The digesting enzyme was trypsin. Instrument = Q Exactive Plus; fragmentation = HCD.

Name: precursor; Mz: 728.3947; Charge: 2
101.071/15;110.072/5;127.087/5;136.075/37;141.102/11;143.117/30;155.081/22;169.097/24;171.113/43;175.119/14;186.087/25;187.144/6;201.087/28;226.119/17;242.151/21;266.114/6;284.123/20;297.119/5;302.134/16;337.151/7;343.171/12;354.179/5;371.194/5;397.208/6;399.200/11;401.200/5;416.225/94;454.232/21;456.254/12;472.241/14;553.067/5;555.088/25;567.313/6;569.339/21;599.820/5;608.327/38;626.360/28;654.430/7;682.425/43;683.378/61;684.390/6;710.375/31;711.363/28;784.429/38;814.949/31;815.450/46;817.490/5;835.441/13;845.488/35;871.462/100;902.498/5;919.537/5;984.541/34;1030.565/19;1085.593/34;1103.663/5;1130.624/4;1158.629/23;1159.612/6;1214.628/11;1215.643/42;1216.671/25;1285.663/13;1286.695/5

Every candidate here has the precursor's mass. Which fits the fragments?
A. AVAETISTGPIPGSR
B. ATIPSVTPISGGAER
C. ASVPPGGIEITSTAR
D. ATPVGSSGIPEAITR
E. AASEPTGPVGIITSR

A fits best.

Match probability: 99%
Fragment ions:
- 127.087: internal-GP-28
- 143.117: a2
- 155.081: internal-GP
- 171.113: b2
- 175.119: y1
- 201.087: internal-AE
- 242.151: b3
- 284.123: internal-AET-18
- 302.134: internal-AET
- 371.194: b4
- 399.200: y4-17
- 401.200: internal-VAET
- 416.225: y4
- 454.232: b5-18
- 472.241: b5
- 567.313: b6-18
- 626.360: y6
- 683.378: y7
- 784.429: y8
- 871.462: y9
- 984.541: y10
- 1085.593: y11
- 1214.628: y12
- 1285.663: y13